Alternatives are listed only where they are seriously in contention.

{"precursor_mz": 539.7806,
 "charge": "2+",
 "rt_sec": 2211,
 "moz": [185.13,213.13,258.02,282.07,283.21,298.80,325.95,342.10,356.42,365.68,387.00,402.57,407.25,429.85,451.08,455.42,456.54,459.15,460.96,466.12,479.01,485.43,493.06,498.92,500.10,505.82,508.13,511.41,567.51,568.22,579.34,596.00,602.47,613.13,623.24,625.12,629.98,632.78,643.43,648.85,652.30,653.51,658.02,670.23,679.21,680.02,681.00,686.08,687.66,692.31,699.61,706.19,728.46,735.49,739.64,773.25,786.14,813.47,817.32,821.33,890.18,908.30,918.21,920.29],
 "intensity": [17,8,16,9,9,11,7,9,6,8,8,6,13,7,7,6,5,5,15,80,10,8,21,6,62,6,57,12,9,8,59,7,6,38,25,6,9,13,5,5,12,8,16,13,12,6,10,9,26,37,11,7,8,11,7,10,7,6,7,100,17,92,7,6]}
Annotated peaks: 821.33 = y7, 908.30 = y8, 466.12 = y4, 500.10 = b4, 579.34 = y5, 613.13 = b5, 692.31 = y6, 258.02 = b2, 670.23 = b6, 652.30 = b6-H2O, 387.00 = b3, 817.32 = b7
Suggested sequence: [Carbamidomethyl]-ISELLGM[Oxidation]DK - 0.85
Monoisotopic mass: 1077.5376 Da
Intensity explained: 49%
Protein match: Ryanodine receptor 2 (Ryr2, E9Q401)
Organism: Mus musculus
Observed mass: 1077.547 Da
Order not shown by the fragments: D8-K9

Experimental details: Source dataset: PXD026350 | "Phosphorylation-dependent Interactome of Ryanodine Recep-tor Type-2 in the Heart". Organism(s): Mus musculus. Recorded for this sample: material: heart ventricle lysate. Proteolysis: trypsin. For these measurements the instrument was LTQ Orbitrap Discovery and fragmentation was done by CID. Low-resolution MS/MS; allow 0.5 m/z on fragment masses.